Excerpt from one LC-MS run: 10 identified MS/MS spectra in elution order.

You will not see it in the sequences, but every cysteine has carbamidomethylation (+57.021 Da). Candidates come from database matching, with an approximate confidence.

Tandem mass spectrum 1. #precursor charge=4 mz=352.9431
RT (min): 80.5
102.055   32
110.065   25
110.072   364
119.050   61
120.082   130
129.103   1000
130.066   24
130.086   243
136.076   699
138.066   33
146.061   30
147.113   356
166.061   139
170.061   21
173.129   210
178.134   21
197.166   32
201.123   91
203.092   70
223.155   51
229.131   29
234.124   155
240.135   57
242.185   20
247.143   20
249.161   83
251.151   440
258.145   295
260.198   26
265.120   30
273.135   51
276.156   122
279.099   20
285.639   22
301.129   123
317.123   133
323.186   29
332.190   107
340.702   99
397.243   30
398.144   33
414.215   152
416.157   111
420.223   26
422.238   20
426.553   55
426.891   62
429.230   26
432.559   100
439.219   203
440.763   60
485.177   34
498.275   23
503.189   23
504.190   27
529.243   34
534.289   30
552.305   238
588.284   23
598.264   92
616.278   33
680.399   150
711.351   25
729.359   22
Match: IHYDSIKLYEK
Confidence: confident
Also possible: none close
Peak labels:
- 102.055: imm(E)
- 110.072: imm(H)
- 129.103: y(1)-H2O+
- 130.066: y(2)-NH3++
- 130.086: y(1)-NH3+
- 136.076: imm(Y)
- 147.113: y(1)+
- 173.129: int SI-CO
- 201.123: int SI
- 223.155: a(2)+
- 242.185: int IK
- 251.151: b(2)+
- 258.145: y(2)-H2O+
- 265.120: b(4)++
- 273.135: int HY-CO
- 276.156: y(2)+
- 279.099: int YD
- 301.129: int HY
- 332.190: y(5)-NH3++
- 340.702: y(5)++
- 397.243: y(6)++
- 414.215: b(3)+
- 416.157: int HYD
- 420.223: b(7)-H2O++
- 429.230: b(7)++
- 432.559: y(10)+++
- 439.219: y(3)+
- 440.763: y(7)++
- 498.275: y(8)++
- 503.189: int HYDS
- 529.243: b(4)+
- 534.289: y(4)-H2O+
- 552.305: y(4)+
- 598.264: b(5)-H2O+
- 616.278: b(5)+
- 680.399: y(5)+
- 711.351: b(6)-H2O+
- 729.359: b(6)+

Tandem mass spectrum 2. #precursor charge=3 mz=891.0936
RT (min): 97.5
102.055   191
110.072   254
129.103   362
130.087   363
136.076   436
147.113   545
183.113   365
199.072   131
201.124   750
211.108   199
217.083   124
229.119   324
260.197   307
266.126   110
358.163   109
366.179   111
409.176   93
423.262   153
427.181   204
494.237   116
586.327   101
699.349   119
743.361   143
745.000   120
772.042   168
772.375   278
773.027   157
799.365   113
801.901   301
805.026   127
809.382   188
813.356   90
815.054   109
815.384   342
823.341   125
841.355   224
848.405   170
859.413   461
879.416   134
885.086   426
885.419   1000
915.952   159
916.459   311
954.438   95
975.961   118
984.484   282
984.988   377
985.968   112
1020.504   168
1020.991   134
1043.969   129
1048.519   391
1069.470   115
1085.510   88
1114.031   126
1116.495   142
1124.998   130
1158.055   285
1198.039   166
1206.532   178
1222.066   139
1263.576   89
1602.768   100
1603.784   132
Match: EVESMGAHLN[Deamidated]AYSTREHTAYYIK
Confidence: confident
Also possible: none close
Peak labels:
- 102.055: a(1)+
- 110.072: imm(H)
- 129.103: y(1)-H2O+
- 130.087: y(1)-NH3+
- 136.076: imm(Y)
- 147.113: y(1)+
- 199.072: int ES-H2O
- 201.124: a(2)+
- 211.108: b(2)-H2O+
- 217.083: int ES
- 229.119: b(2)+
- 260.197: y(2)+
- 266.126: int GAH
- 358.163: b(3)+
- 366.179: int HLN[Deamidated]
- 423.262: y(3)+
- 427.181: b(4)-H2O+
- 586.327: y(4)+
- 772.042: y(20)+++
- 772.375: y(20)+++ M+1
- 801.901: y(13)++
- 813.356: a(8)+
- 815.054: y(21)+++
- 815.384: b(15)-H2O++
- 823.341: b(8)-H2O+
- 841.355: b(8)+
- 859.413: y(14)++
- 885.086: prec-H2O+++
- 885.419: prec-NH3+++
- 915.952: y(15)++
- 916.459: y(15)++ M+1
- 954.438: b(9)+
- 975.961: y(16)-NH3++
- 984.484: y(16)++
- 984.988: y(16)++ M+1
- 1048.519: y(18)++
- 1069.470: b(10)+
- 1114.031: y(19)++
- 1116.495: b(20)-NH3++
- 1124.998: b(20)++
- 1198.039: b(21)-NH3++
- 1206.532: b(21)++
- 1222.066: y(21)++
- 1602.768: y(13)+
- 1603.784: y(13)+ M+1

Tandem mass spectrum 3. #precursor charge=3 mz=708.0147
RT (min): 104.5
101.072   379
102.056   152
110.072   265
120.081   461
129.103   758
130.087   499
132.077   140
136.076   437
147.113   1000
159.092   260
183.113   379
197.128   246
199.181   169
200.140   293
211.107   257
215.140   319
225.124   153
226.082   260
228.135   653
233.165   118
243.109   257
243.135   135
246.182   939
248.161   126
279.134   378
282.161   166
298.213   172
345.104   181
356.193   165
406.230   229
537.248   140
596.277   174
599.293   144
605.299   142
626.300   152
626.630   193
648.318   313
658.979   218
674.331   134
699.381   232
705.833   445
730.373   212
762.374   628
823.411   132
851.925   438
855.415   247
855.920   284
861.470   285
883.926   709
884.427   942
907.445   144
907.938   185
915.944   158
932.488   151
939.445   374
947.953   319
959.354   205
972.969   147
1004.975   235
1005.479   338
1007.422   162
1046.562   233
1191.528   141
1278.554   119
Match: INQGWLDSSRSLM[Oxidation]EQDVK
Confidence: confident
Also possible: none close
Peak labels:
- 101.072: imm(Q)
- 102.056: imm(E)
- 129.103: y(1)-H2O+
- 130.087: y(1)-NH3+
- 147.113: y(1)+
- 159.092: imm(W)
- 200.140: a(2)+
- 211.107: b(2)-NH3+
- 228.135: b(2)+
- 243.109: int NQ
- 246.182: y(2)+
- 356.193: b(3)+
- 599.293: b(5)+
- 648.318: y(11)++
- 705.833: y(12)++
- 730.373: y(13)-CH4SO++
- 762.374: y(13)++
- 823.411: y(14)-CH4SO++
- 851.925: y(15)-CH4SO++
- 855.415: y(14)++
- 855.920: y(14)++ M+1
- 883.926: y(15)++
- 884.427: y(15)++ M+1
- 939.445: y(16)-NH3++
- 947.953: y(16)++
- 1004.975: y(17)++
- 1005.479: y(17)++ M+1

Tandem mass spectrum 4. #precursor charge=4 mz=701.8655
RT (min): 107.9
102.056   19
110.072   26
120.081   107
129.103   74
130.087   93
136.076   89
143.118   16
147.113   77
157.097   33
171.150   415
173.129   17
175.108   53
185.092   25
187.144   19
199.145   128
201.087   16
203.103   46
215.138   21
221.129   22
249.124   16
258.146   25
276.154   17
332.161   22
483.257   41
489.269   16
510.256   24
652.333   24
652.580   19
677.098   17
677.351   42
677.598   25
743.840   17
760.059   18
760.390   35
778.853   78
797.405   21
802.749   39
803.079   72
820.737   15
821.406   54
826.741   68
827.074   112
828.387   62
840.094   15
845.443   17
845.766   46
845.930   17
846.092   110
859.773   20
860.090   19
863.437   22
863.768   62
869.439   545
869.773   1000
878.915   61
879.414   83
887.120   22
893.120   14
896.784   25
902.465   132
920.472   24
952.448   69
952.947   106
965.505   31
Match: VVAEQMSRLTPERNLDLERYQEK
Confidence: fairly confident
Also possible: none close
Peak labels:
- 102.056: imm(E)
- 129.103: y(1)-H2O+
- 130.087: y(1)-NH3+
- 136.076: imm(Y)
- 147.113: y(1)+
- 171.150: a(2)+
- 199.145: b(2)+
- 258.146: y(2)-H2O+
- 276.154: y(2)+
- 483.257: y(7)++
- 510.256: b(5)-NH3+
- 652.333: y(21)++++
- 652.580: y(21)++++ M+1
- 677.098: y(22)++++
- 677.351: y(22)++++ M+1
- 677.598: y(22)++++ M+2
- 760.059: y(18)+++
- 760.390: y(18)+++ M+1
- 797.405: b(14)-H2O++
- 802.749: y(19)+++
- 803.079: y(19)+++ M+1
- 845.443: y(13)++
- 845.766: y(20)+++
- 869.439: y(21)+++
- 869.773: y(21)+++ M+1
- 902.465: y(22)+++
- 920.472: b(16)++
- 965.505: y(7)+

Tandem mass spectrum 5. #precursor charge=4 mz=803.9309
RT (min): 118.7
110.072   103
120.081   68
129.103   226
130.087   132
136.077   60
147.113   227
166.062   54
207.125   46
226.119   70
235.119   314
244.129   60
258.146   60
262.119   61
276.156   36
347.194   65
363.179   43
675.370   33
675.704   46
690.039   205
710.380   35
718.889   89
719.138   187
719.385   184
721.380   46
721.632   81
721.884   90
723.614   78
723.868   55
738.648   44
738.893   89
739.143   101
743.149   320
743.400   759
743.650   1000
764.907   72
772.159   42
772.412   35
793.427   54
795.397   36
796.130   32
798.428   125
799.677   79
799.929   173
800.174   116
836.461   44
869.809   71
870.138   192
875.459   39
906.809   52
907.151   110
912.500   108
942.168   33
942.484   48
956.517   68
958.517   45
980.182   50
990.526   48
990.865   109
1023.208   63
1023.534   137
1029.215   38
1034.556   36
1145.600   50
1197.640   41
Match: KDPHQTLPLDTPRDISLVPTRQEVEAEK
Confidence: fairly confident
Also possible: none close
Peak labels:
- 110.072: imm(H)
- 129.103: y(1)-H2O+
- 130.087: y(1)-NH3+
- 147.113: y(1)+
- 226.119: b(2)-H2O+
- 244.129: b(2)+
- 258.146: y(2)-H2O+
- 276.156: y(2)+
- 347.194: y(3)+
- 363.179: int PHQ
- 690.039: y(18)+++
- 718.889: y(25)++++
- 719.138: y(25)++++ M+1
- 719.385: y(25)++++ M+2
- 743.149: y(26)++++
- 743.400: y(13)++
- 798.428: y(21)+++
- 799.677: prec-NH3++++
- 799.929: y(14)++
- 869.809: y(23)+++
- 870.138: y(23)+++ M+1
- 912.500: y(24)+++
- 990.526: y(26)+++
- 990.865: y(26)+++ M+1
- 1034.556: y(18)++
- 1145.600: b(10)+

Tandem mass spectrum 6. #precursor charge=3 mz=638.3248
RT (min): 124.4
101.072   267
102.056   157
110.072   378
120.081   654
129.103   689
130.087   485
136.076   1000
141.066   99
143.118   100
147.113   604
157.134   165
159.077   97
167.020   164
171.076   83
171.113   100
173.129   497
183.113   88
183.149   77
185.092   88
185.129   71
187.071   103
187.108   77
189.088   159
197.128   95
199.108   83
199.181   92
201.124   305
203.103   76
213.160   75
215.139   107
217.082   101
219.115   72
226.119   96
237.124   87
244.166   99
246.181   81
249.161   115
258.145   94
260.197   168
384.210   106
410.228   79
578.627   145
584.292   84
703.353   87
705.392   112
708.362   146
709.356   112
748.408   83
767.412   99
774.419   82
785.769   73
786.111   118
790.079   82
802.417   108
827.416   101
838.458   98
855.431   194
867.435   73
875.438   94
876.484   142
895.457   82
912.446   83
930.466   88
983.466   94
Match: YPQRVSAQQFDDAFLK
Confidence: fairly confident
Also possible: none close
Peak labels:
- 101.072: imm(Q)
- 120.081: imm(F)
- 129.103: y(1)-H2O+
- 130.087: y(1)-NH3+
- 136.076: imm(Y)
- 147.113: y(1)+
- 258.145: int VSA
- 260.197: y(2)+
- 708.362: y(6)+
- 774.419: a(7)+
- 802.417: b(7)+
- 855.431: y(7)+
- 875.438: y(15)++
- 930.466: b(8)+
- 983.466: y(8)+

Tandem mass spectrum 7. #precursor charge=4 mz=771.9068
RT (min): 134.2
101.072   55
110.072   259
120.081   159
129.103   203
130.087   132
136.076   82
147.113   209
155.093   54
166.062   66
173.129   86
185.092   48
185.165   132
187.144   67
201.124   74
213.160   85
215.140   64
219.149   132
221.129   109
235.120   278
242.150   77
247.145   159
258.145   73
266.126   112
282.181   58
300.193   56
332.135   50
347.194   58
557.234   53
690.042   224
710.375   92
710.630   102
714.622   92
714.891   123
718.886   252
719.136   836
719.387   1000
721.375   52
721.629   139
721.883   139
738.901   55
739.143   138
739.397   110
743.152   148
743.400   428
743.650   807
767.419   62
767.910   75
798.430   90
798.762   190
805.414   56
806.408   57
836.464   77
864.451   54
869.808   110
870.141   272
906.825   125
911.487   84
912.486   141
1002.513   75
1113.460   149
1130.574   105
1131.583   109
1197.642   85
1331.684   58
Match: DPHQTLPLDTPRDISLVPTRQEVEAEK
Confidence: fairly confident
Also possible: none close
Peak labels:
- 101.072: imm(Q)
- 110.072: imm(H)
- 129.103: y(1)-H2O+
- 130.087: y(1)-NH3+
- 147.113: y(1)+
- 185.092: a(2)+
- 258.145: y(2)-H2O+
- 332.135: b(3)-H2O+
- 347.194: y(3)+
- 690.042: y(18)+++
- 718.886: y(25)++++
- 719.136: y(25)++++ M+1
- 719.387: y(25)++++ M+2
- 743.152: y(26)++++
- 743.400: y(13)++
- 798.430: y(21)+++
- 798.762: y(21)+++ M+1
- 869.808: y(23)+++
- 870.141: y(23)+++ M+1
- 912.486: y(24)+++

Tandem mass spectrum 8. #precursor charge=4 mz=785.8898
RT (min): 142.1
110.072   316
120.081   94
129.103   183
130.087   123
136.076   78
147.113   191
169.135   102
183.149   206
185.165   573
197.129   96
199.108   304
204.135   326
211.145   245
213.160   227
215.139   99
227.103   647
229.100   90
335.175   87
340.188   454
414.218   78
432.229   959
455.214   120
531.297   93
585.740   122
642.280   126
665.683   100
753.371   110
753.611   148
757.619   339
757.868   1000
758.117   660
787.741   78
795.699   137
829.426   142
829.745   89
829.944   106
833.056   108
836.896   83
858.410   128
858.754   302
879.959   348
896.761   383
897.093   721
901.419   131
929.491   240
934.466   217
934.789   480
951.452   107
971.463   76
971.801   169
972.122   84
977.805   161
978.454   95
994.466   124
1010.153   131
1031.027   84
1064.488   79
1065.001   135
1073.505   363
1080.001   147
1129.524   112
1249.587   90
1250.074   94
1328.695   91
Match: IPEIN[Deamidated]SSDMSAHVTSPSGRVTEAEIVPMGK
Confidence: fairly confident
Also possible: none close
Peak labels:
- 110.072: imm(H)
- 129.103: y(1)-H2O+
- 130.087: y(1)-NH3+
- 147.113: y(1)+
- 183.149: a(2)+
- 204.135: y(2)+
- 211.145: b(2)+
- 335.175: y(3)+
- 340.188: b(3)+
- 414.218: y(8)-NH3++
- 432.229: y(4)+
- 455.214: int PEIN[Deamidated]
- 531.297: y(5)+
- 642.280: b(12)++
- 665.683: y(19)+++
- 757.619: y(29)++++
- 757.868: y(29)++++ M+1
- 758.117: y(29)++++ M+2
- 833.056: b(24)+++
- 879.959: y(17)++
- 896.761: y(26)+++
- 897.093: y(26)+++ M+1
- 929.491: y(18)++

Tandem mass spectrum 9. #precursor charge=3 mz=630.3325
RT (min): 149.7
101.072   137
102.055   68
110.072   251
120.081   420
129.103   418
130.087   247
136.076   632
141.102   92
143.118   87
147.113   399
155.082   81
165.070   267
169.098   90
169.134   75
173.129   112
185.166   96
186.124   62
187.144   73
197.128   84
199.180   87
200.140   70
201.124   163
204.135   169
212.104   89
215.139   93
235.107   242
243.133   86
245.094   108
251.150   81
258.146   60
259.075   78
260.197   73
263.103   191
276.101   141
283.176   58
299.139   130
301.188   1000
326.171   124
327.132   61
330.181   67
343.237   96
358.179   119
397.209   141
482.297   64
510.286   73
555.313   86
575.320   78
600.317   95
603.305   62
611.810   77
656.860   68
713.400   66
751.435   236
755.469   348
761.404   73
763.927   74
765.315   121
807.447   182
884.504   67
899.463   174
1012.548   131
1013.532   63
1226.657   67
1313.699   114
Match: M[Oxidation]QSTLISAARDLGLDPGK
Confidence: fairly confident
Also possible: none close
Peak labels:
- 101.072: imm(Q)
- 129.103: y(1)-H2O+
- 130.087: y(1)-NH3+
- 147.113: y(1)+
- 186.124: y(2)-H2O+
- 204.135: y(2)+
- 212.104: b(2)-CH4SO+
- 259.075: b(2)-NH3+
- 276.101: b(2)+
- 283.176: y(3)-H2O+
- 301.188: y(3)+
- 326.171: int LDP
- 600.317: y(12)++
- 656.860: y(13)++
- 713.400: y(14)++
- 763.927: y(15)++
- 807.447: y(16)++

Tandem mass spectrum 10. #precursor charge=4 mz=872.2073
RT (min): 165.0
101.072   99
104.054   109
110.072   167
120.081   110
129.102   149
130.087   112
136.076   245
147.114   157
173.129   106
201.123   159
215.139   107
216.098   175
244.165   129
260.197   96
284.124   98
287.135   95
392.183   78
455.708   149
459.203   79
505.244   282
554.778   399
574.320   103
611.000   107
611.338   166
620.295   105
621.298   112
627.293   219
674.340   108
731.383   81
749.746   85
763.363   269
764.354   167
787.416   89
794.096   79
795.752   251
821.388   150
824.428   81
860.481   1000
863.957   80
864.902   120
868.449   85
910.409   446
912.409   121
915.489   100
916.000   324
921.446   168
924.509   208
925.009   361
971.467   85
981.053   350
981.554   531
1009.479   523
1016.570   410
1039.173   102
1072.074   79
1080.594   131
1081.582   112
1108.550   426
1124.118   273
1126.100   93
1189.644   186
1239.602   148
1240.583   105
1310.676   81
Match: [Acetyl]-MERPAPGEVVMSQAIQPAHATARGELSAGQLLK
Confidence: fairly confident
Also possible: none close
Peak labels:
- 101.072: imm(Q)
- 104.054: imm(M)
- 110.072: imm(H)
- 129.102: y(1)-H2O+
- 130.087: y(1)-NH3+
- 147.114: y(1)+
- 173.129: int LS-CO
- 201.123: int LS
- 216.098: int SQ
- 260.197: y(2)+
- 284.124: int PGE
- 287.135: int SQA
- 455.708: b(8)++
- 459.203: b(3)+
- 505.244: b(9)++
- 554.778: b(10)++
- 620.295: b(11)++
- 627.293: b(5)+
- 749.746: y(22)+++
- 763.363: b(14)++
- 860.481: y(17)++
- 910.409: b(8)+
- 916.000: y(18)-NH3++
- 924.509: y(18)++
- 925.009: y(18)++ M+1
- 981.053: y(19)++
- 981.554: y(19)++ M+1
- 1009.479: b(9)+
- 1016.570: y(20)++
- 1080.594: y(21)++
- 1108.550: b(10)+
- 1124.118: y(22)++
- 1189.644: y(23)++

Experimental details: The origin of the sample is Homo sapiens. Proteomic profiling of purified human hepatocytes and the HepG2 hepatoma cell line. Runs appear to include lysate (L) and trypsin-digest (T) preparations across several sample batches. The sample: method: Q Exactive, LC-MS/MS. Digest: trypsin. Fragmentation mode: HCD.